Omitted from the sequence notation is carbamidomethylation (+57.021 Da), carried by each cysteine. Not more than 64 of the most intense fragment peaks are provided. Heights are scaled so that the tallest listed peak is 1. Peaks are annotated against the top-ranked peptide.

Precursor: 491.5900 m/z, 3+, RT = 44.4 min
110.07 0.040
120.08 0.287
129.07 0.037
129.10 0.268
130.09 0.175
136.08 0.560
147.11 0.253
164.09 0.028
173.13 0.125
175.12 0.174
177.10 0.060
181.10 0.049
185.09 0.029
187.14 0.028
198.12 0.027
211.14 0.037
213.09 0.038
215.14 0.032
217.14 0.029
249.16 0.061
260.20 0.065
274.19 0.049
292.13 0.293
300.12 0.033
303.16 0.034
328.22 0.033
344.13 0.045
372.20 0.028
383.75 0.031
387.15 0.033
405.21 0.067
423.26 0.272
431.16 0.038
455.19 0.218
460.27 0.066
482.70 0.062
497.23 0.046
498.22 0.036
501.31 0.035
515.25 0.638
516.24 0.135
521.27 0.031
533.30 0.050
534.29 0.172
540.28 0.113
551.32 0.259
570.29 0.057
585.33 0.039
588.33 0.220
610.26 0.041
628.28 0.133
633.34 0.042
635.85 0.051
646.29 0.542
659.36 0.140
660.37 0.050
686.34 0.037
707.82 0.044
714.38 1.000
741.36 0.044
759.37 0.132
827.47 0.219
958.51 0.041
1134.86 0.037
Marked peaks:
147.11,y1
260.20,y2
423.26,y3
551.32,y4
714.38,y5
827.47,y6
958.51,y7
303.16,b3
515.25,b5
646.29,b6
759.37,b7
129.10,y1-18
130.09,y1-17
533.30,y4-18
534.29,y4-17
198.12,b2-18
497.23,b5-18
498.22,b5-17
628.28,b6-18
741.36,b7-18
185.09,int(SP)
213.09,int(PD)
292.13,int(YQ)
300.12,int(SPD)
344.13,int(PDM)
387.15,int(SSPD)
405.21,int(LYQ)
431.16,int(SPDM)
455.19,int(YQY)
136.08,immonium Y
Best hit: KSSPDMLYQYLK
Confidence in the match: good
Not ruled out: nothing close
Modified residues: none
Calculated mass: 1471.7381 Da
Precursor mass error: +6.8 ppm
Share of listed intensity explained: 71%
Source protein: RNA polymerase II-associated protein 3 (RPAP3, Q9H6T3)
Location: 560-571
Observed mass: 1471.748 Da
Stretches of unproven order: K1-S3, P4-D5

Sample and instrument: Source species: Homo sapiens. Dissociation method: HCD.